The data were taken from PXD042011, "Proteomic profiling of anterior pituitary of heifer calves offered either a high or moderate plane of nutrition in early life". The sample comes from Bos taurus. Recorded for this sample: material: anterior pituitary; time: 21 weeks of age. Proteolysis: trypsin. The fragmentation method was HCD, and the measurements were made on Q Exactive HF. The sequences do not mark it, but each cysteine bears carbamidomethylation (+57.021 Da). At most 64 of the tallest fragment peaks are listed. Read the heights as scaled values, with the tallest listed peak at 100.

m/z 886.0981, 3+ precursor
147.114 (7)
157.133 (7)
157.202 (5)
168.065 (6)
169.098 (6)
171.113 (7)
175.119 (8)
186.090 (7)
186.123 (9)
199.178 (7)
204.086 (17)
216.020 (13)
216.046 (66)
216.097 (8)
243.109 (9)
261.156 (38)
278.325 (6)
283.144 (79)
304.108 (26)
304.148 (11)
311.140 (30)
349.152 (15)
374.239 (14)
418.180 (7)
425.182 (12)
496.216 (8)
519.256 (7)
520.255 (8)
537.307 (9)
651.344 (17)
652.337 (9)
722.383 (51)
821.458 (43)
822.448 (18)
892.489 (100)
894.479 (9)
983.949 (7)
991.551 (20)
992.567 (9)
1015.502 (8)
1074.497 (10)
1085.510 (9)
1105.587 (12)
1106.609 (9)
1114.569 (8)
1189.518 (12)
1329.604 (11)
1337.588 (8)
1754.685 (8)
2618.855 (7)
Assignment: YFNAEVNHVDFSQNVAVANYINK (almost certain, 99%)
PTMs: none; Formula: C120H174N32O37; Theoretical neutral mass: 2655.2718 Da; Mass error: +0.3 ppm; Explained intensity: 61%; Bonds covered: 15 of 22; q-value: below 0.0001; Taxon: Bos taurus; Measured neutral mass: 2655.272 Da; Order not shown by the fragments: Y1-F2, E5-V9, F11-Q13
What each peak is:
* 892.489 = y(8)
* 283.144 = a(2)
* 722.383 = y(6)
* 821.458 = y(7)
* 261.156 = y(2)
* 311.140 = b(2)
* 991.551 = y(9)
* 651.344 = y(5)
* 349.152 = internal ANY
* 374.239 = y(3)
* 1189.518 = b(10)
* 1105.587 = y(10)
* 425.182 = b(3)
* 1074.497 = b(9)
* 537.307 = y(4)
* 243.109 = internal QN
* 652.337 = y(12)-17^2+
* 216.097 = internal SQ
* 496.216 = b(4)
* 171.113 = internal VA
* 147.114 = y(1)